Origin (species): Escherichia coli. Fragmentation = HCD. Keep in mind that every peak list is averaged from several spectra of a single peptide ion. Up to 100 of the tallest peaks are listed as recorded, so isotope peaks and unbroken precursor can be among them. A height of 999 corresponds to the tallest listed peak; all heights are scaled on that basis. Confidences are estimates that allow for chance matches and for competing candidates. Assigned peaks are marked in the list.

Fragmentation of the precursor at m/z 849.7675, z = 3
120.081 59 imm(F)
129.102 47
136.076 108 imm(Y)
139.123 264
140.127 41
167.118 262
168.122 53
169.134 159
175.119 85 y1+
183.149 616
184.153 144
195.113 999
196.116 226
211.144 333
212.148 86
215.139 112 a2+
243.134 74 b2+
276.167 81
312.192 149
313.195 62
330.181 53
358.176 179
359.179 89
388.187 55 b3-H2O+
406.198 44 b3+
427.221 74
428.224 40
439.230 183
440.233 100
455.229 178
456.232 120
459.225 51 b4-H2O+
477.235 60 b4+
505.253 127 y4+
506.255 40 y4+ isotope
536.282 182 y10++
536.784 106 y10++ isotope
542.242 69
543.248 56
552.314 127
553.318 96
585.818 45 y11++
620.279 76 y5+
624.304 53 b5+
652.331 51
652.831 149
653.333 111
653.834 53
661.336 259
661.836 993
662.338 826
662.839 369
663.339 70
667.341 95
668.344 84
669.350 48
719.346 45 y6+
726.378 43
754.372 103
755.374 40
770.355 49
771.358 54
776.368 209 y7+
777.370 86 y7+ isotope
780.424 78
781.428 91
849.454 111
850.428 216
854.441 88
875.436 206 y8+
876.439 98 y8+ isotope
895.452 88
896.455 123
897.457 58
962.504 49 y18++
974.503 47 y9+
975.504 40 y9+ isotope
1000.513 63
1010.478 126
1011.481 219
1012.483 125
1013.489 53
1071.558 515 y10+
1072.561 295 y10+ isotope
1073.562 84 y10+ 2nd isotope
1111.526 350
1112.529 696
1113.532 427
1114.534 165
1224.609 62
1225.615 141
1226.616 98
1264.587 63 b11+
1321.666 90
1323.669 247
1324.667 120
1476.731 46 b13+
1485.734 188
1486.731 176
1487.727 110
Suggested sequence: EIYAFPDKQN(deam)GIVPVVGVDGWSR
Est. probability: 99%
Alternative assignments: nothing close
Backbone bonds with an ion: 14 of 22